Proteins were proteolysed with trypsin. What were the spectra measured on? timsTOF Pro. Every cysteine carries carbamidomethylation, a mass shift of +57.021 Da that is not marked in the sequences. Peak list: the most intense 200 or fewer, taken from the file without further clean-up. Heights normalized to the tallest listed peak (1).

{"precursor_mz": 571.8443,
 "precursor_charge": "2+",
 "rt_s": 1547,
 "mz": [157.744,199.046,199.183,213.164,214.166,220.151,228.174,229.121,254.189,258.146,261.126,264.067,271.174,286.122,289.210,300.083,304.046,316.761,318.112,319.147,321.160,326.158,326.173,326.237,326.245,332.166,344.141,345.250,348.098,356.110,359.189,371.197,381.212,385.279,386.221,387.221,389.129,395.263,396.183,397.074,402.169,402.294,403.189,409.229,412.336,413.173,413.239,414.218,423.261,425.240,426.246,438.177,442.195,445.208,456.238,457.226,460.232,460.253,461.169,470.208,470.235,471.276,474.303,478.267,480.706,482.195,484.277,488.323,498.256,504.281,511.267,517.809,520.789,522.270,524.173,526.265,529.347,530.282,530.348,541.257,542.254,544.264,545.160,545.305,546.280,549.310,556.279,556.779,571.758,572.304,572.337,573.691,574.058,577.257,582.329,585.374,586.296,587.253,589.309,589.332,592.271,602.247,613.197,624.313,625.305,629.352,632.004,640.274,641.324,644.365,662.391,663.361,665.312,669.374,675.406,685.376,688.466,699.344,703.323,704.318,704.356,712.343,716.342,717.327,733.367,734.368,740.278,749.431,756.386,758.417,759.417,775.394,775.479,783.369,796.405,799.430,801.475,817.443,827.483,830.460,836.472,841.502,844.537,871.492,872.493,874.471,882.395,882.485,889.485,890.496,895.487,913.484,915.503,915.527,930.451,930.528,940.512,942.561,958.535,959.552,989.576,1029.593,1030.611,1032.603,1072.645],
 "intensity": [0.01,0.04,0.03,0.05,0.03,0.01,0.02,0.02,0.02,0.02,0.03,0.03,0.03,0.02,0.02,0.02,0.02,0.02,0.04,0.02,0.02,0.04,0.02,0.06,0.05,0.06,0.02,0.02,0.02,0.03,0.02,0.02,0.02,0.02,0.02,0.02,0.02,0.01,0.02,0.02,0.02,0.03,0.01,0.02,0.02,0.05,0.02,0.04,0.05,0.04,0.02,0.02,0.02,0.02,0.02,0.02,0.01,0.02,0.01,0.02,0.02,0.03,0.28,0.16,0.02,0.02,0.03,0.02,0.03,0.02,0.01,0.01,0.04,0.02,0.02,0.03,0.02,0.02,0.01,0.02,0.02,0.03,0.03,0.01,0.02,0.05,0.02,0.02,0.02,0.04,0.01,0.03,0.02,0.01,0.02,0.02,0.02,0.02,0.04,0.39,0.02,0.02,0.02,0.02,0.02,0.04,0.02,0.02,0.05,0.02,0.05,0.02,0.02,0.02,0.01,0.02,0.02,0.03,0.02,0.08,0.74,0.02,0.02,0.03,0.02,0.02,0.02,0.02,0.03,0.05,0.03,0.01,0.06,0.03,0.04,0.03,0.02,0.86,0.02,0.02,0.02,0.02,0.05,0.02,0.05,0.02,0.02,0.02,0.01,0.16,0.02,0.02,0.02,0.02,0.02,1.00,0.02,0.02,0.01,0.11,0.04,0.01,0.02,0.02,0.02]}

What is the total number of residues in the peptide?
10 residues long.

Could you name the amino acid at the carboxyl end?
The residue is arginine (R).

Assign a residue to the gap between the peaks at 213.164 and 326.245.
That is a gap of 113.081, so it matches leucine or isoleucine (L/I) (residue mass 113.084).

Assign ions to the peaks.
474.303 -> y4; 589.332 -> y5 +D; 704.356 -> y6 +D; 817.443 -> y7 +I; 409.229 -> y7^2; 930.528 -> y8 +L; 1029.593 -> y9 +V; 213.164 -> b2 +LV; 326.245 -> b3 +L; 669.374 -> b6 +IDD; 799.430 -> y7-H2O; 229.121 -> internal ID

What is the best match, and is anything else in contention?
LVLIDDSIVR - firm, 99%

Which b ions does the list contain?
b2, b3 and b6.